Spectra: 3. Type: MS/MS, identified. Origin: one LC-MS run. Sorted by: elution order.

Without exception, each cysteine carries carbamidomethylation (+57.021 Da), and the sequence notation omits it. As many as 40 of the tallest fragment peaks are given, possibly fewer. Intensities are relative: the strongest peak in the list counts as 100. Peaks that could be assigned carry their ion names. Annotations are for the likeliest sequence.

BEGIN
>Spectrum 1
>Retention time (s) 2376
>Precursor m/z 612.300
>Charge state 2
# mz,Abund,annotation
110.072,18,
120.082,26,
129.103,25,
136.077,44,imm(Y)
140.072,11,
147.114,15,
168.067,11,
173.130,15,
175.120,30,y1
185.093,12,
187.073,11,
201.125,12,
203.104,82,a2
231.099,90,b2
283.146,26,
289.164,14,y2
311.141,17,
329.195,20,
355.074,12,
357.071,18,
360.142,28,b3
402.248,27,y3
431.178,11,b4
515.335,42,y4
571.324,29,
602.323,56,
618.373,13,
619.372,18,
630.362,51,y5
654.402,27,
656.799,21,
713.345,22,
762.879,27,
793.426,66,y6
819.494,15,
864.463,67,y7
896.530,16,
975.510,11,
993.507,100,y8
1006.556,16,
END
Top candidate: TEEAYDIINR, 0.99
Elemental formula: C52H82N14O20; Calculated mass: 1222.5830 Da

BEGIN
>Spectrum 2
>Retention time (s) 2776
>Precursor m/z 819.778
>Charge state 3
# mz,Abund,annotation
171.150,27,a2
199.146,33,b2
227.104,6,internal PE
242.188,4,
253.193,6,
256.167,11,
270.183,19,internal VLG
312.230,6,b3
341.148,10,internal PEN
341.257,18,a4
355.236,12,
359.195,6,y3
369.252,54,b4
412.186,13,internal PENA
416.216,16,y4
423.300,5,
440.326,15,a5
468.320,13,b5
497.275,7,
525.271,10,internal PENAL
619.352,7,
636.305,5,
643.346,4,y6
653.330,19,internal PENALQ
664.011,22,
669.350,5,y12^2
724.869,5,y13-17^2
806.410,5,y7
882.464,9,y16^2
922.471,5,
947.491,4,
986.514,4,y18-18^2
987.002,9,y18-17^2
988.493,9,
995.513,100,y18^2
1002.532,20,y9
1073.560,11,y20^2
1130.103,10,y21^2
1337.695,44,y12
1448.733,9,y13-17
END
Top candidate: VVLGVPENALQPTHPVYNIGPDK, 0.99
Elemental formula: C112H177N29O33; Calculated mass: 2456.3064 Da

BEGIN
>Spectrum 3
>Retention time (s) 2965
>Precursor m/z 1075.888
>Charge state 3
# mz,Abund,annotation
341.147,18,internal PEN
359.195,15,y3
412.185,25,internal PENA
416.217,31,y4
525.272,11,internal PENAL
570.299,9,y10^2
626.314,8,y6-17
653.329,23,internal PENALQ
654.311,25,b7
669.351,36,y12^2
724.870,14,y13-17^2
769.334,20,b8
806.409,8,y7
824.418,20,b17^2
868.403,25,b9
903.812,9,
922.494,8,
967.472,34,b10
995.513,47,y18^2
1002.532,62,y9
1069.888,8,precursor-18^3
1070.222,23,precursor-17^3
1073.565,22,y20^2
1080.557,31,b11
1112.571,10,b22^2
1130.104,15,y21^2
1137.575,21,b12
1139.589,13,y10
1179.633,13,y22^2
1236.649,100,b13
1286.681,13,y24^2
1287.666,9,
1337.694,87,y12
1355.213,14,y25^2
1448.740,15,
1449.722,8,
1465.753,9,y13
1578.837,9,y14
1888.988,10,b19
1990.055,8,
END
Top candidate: GSGAMLHDVVLGVPENALQPTHPVYNIGPDK, 0.99
Elemental formula: C143H225N39O44S; Calculated mass: 3224.6288 Da

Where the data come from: The specimen is from Homo sapiens. Fragmentation by HCD.